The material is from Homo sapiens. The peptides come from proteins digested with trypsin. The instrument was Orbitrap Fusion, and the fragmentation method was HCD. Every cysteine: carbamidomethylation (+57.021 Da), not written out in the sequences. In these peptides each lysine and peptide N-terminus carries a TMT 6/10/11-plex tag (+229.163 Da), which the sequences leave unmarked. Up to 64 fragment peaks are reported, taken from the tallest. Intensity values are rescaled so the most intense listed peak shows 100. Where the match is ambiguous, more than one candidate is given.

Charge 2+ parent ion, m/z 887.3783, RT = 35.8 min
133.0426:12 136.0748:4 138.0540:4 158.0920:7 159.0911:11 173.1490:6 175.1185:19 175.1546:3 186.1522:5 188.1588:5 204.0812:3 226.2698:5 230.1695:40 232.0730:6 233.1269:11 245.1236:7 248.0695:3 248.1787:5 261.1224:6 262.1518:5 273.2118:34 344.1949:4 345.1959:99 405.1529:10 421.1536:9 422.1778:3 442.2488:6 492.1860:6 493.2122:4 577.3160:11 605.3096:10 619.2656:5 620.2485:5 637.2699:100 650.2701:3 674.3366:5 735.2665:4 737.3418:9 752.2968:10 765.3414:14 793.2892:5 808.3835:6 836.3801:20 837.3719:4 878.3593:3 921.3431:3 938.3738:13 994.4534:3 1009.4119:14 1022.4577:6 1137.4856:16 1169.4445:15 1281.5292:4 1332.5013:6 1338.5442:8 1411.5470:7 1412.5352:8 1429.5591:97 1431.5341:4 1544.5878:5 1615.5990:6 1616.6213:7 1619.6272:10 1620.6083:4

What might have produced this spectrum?
DPYCAWDGSACSR
Conf.: near certain, 99%
Lower-ranked matches: none found

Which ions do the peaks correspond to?
133.0426 immonium C(cam) | 136.0748 immonium Y | 158.0920 y1-NH3 | 159.0911 immonium W | 175.1185 y1 | 204.0812 internal CA-CO | 230.1695 whole tag | 232.0730 internal CA | 233.1269 internal PY-CO | 245.1236 y2-NH3 | 248.0695 internal CS | 261.1224 internal PY | 262.1518 y2 | 345.1959 b1 | 405.1529 y3-NH3 | 421.1536 internal PYC | 422.1778 y3 | 442.2488 b2 | 492.1860 internal PYCA | 493.2122 y4 | 577.3160 a3 | 605.3096 b3 | 619.2656 y6-H2O | 620.2485 y6-NH3 | 637.2699 y6 | 735.2665 y7-NH3 | 737.3418 a4 | 752.2968 y7 | 765.3414 b4 | 793.2892 internal PYCAWD | 808.3835 a5 | 836.3801 b5 | 921.3431 y8-NH3 | 938.3738 y8 | 1009.4119 y9 | 1022.4577 b6 | 1137.4856 b7 | 1169.4445 y10 | 1281.5292 b9 | 1332.5013 y11 | 1411.5470 y12-H2O | 1412.5352 y12-NH3 | 1429.5591 y12

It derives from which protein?
Semaphorin-3A (SEMA3A, Q14563), residues 532 to 544.